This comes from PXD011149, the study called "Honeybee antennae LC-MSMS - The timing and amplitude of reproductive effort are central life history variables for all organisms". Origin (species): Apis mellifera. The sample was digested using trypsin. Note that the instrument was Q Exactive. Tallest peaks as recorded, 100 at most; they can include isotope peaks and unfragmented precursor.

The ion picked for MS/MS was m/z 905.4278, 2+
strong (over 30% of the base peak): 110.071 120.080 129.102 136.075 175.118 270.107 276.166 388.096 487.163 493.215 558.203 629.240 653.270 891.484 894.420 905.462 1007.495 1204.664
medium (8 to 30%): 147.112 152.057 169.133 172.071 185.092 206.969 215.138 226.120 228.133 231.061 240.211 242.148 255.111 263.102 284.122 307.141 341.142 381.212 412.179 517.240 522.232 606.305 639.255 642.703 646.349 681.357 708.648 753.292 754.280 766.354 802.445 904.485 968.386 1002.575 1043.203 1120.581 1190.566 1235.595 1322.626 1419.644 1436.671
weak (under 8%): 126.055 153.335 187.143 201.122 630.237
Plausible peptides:
1. NGTTNSDLIQLMMDTR, probability 0.99
Monoisotopic mass: 1808.8397 Da | Mass error: +0.8 ppm | Share of listed intensity explained: 27% | Bond coverage: 13 of 15 | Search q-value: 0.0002 | Source protein: Cytochrome P450 9e2 (408452, A0A7M7R6F2) | Precursor neutral mass: 1808.841 Da
Peak identities: 175.118 [y1], 276.166 [y2], 522.232 [y4], 653.270 [y5], 766.354 [y6], 894.420 [y7], 1007.495 [y8], 1120.581 [y9], 1235.595 [y10], 1322.626 [y11], 1436.671 [y12], 172.071 [b2], 1419.644 [b13], 255.111 [b3-18]